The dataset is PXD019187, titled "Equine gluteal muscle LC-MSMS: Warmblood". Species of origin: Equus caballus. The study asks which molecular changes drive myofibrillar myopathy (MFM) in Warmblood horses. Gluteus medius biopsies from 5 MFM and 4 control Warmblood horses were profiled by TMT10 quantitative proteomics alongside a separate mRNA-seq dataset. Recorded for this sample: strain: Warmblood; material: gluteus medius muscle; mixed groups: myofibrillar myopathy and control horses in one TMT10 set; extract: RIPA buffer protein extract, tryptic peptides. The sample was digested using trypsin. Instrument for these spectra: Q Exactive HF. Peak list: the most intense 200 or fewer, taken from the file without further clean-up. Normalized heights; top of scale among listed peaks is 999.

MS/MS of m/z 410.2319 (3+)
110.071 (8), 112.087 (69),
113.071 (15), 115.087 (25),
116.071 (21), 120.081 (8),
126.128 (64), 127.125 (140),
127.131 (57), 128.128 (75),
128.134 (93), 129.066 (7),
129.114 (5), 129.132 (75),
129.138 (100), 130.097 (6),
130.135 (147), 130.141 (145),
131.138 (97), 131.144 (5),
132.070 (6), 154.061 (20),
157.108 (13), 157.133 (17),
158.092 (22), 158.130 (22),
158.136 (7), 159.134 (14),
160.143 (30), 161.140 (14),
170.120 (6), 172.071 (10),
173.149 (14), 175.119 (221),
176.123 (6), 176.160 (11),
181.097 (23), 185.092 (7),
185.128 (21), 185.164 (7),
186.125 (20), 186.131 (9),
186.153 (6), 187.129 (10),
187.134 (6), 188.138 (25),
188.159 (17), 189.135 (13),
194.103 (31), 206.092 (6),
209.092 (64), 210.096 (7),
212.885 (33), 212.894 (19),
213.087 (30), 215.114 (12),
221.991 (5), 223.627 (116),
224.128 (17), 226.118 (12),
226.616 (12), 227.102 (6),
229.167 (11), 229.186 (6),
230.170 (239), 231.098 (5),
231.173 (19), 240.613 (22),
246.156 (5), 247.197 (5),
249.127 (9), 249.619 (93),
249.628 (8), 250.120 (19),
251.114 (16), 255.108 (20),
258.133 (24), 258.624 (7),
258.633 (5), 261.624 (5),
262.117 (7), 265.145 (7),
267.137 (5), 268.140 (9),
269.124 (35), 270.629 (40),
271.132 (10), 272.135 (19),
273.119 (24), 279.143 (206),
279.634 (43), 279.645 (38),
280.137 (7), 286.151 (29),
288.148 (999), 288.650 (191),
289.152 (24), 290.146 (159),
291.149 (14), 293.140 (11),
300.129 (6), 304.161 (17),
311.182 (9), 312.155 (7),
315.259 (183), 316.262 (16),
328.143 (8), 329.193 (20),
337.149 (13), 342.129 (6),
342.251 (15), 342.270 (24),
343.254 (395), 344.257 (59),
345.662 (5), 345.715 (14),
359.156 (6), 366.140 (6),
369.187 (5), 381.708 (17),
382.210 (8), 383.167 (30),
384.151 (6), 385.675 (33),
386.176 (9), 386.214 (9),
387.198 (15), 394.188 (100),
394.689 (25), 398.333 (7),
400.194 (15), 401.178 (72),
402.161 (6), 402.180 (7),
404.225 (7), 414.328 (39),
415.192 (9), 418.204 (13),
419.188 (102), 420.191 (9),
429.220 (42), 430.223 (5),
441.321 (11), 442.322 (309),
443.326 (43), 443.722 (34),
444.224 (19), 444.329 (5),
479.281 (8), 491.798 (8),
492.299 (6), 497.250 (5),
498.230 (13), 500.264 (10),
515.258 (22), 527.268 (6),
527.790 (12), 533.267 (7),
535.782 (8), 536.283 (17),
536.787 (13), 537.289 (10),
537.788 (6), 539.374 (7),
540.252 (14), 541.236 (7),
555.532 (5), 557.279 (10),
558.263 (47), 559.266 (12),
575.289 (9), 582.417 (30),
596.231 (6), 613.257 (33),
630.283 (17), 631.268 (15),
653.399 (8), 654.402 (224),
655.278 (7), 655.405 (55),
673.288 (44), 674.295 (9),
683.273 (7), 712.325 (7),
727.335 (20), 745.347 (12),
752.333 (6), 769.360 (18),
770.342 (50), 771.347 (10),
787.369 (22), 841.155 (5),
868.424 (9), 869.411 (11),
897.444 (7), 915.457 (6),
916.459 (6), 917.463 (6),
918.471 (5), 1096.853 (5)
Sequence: (+229.16)-LVWEPEAR
Reliability: likely, 80%
Runners-up: another sequence or form (unlikely, 20%)
Observed mass: 1227.674 Da
Peak identities: immonium R-NH3 (112.087), reporter ion (126.128), reporter ion (127.125), reporter ion (127.131), reporter ion (128.128), reporter ion (128.134), immonium R (129.114), reporter ion (129.132), reporter ion (129.138), reporter ion (130.135), reporter ion (130.141), reporter ion (131.138), reporter ion (131.144), y1-H2O (157.108), y1-NH3 (158.092), y1 (175.119), y1+i (176.123), cleaved tag (230.170), cleaved tag+i (231.173), y2 (246.156), a1 (315.259), a1+i (316.262), b1 (343.254), b1+i (344.257), y6-NH3^2 (385.675), y6-NH3^2+i (386.176), y6^2 (394.188), y6^2+i (394.689), p-H2O^3 (404.225), a2 (414.328), b2 (442.322), b2+i (443.326), y7^2 (443.722), y7^2+i (444.224), b2+2i (444.329), y6-H2O (769.360), y6-NH3 (770.342), y6-NH3+i (771.347), y6 (787.369), y7-H2O (868.424), y7-NH3 (869.411)